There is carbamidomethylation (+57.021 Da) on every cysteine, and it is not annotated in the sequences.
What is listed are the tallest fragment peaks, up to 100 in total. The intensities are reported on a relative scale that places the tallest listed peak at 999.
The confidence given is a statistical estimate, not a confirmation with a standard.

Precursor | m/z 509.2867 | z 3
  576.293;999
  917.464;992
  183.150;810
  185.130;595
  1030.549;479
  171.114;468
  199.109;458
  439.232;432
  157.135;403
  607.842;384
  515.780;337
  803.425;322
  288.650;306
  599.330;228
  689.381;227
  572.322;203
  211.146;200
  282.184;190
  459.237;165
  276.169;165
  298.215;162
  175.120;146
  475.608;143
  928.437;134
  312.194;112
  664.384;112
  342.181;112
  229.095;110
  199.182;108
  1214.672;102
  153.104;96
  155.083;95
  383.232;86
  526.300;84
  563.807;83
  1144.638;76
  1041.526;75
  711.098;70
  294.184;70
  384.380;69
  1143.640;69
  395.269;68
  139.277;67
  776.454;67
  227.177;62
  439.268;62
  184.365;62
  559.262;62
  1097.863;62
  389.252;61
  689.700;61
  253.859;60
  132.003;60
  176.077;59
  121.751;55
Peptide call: TPIALINNIHYTR
Confidence in the match: secure, 99%
Precursor mass error: -2.0 ppm
Matched intensity: 89%
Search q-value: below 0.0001
Source protein: Chromatin assembly factor 1 subunit B (LOC113497710, A0A7E5VXY1)
Residues: 349-361
Observed mass: 1524.838 Da
Order not shown by the fragments: none
What each peak is: internal-IA-CO (157.135); a2 (171.114); y1 (175.120); internal-PI-CO (183.150); internal-IA (185.130); b2 (199.109); internal-LI-CO (199.182); internal-PI (211.146); internal-LI (227.177); internal-NN (229.095); y2 (276.169); internal-PIA (282.184); y4++ (288.650); b3-H2O (294.184); internal-IAL (298.215); b3 (312.194); internal-INN (342.181); b4 (383.232); internal-PIAL (395.269); y3 (439.232); y7++ (459.237); y12+++ (475.608); y8++ (515.780); y4-NH3 (559.262); y9-NH3++ (563.807); y9++ (572.322); y4 (576.293); y10-NH3++ (599.330); y10++ (607.842); y11++ (664.384); y5 (689.381); y6 (803.425); y7 (917.464); y8 (1030.549); y9 (1143.640); y9 M+1 (1144.638); y10 (1214.672)

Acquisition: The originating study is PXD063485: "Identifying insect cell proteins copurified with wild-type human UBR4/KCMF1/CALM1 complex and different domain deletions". Sample species: Trichoplusia ni. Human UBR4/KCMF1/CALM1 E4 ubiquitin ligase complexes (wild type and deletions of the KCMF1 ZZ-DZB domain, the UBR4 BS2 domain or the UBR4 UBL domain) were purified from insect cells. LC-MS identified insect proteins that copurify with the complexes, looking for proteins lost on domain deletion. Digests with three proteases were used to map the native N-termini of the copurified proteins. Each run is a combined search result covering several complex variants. Sample conditions: strain: High Five cells; material: purified recombinant human UBR4/KCMF1/CALM1 complex with copurified insect proteins; extract: HisTrap affinity and size-exclusion purification. The peptides result from digestion with trypsin. Recorded with HCD fragmentation (instrument: Orbitrap Exploris 480).